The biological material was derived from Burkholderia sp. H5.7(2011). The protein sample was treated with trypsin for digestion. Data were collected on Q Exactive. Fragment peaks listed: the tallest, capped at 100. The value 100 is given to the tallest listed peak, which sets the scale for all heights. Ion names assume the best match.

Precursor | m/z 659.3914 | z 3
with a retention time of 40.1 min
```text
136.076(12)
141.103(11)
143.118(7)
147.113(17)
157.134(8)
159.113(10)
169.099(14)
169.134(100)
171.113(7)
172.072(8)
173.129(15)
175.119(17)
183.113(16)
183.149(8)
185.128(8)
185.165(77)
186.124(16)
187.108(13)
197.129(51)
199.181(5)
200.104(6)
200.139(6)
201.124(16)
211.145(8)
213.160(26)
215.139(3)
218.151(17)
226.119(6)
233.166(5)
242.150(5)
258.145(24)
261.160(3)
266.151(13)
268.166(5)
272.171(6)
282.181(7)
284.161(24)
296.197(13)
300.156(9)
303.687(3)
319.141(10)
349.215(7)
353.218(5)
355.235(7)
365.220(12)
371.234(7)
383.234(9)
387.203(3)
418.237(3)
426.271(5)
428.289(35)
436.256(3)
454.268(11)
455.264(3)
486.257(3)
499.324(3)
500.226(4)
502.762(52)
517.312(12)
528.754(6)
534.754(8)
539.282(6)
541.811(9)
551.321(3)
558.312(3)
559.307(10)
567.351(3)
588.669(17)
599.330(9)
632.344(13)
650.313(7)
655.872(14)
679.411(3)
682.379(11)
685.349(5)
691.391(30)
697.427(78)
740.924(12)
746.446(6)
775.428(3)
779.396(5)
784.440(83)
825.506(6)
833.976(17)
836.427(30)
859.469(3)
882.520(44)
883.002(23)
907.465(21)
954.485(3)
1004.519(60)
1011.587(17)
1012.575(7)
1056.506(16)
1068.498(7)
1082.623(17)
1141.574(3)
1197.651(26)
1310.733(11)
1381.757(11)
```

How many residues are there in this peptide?
It has 20 residues.

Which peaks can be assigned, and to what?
[(147.113, "y(1)"), (218.151, "y(2)"), (428.289, "y(4)"), (499.324, "y(5)"), (697.427, "y(7)"), (349.215, "y(7) 2+"), (1011.587, "y(10)"), (1082.623, "y(11)"), (541.811, "y(11) 2+"), (1197.651, "y(12)"), (599.330, "y(12) 2+"), (1310.733, "y(13)"), (655.872, "y(13) 2+"), (691.391, "y(14) 2+"), (740.924, "y(15) 2+"), (784.440, "y(16) 2+"), (833.976, "y(17) 2+"), (588.669, "y(18) 3+"), (213.160, "b(2)"), (200.139, "y(2)-H2O"), (201.124, "y(2)-NH3"), (679.411, "y(7)-H2O"), (682.379, "y(14)-H2O 2+"), (775.428, "y(16)-H2O 2+"), (185.165, "a(2)"), (258.145, "int SVA"), (266.151, "int PVS-H2O"), (282.181, "int APL"), (284.161, "int PVS"), (300.156, "int ALD"), (353.218, "int APLA"), (454.268, "int PVSVA"), (551.321, "int PTAPLA"), (567.351, "int PVSVAL")]

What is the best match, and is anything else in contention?
VLPVSVALDAEGKPTAPLAK, probability 99%
Likely interfering peptide: VTLPAGFDATAVR [z=2] - y(1) 175.119, y(5) 517.312, y(8) 836.427, y(9) 907.465, y(10) 1004.519